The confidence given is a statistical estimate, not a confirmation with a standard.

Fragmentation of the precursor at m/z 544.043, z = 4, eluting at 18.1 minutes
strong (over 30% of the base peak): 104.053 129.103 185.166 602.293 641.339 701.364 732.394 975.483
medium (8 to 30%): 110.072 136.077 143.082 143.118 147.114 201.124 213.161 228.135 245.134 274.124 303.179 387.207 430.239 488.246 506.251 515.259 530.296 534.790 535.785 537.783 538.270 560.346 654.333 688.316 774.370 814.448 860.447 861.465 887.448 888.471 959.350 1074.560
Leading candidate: VIVDKENSTIVDGAGDGDKIK (high, 90%)
Theoretical neutral mass: 2172.1274 Da
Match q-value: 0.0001
Measured neutral mass: 2172.143 Da
Residues whose order the peaks leave open: V1-I2, V3-S8, T9-I10, G13-A14, G15-D16, G17-I20
Peak labels: 129.10 [y1-18], 147.11 [y1], 185.17 [a2], 213.16 [b2], 430.24 [y13^3+], 488.25 [y10^2+], 537.78 [y11^2+], 560.35 [y5], 654.33 [y19^3+], 732.39 [y7], 860.45 [y9], 975.48 [y10], 1074.56 [y11]
Probable co-eluting peptide: AAMLVSPENR (2+, m/z 544.29): 143.08 [b2], 274.12 [b3], 387.21 [b4], 515.26 [y4], 602.29 [y5], 701.36 [y6], 814.45 [y7]

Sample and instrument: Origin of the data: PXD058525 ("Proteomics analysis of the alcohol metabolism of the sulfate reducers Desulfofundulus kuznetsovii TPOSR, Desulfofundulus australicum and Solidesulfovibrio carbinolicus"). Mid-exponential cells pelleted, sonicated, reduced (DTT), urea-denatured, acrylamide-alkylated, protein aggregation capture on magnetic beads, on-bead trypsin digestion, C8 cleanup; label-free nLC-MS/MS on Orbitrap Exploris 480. Proteolysis was carried out with trypsin. Instrument used: Orbitrap Exploris 480. Fragmentation used: HCD.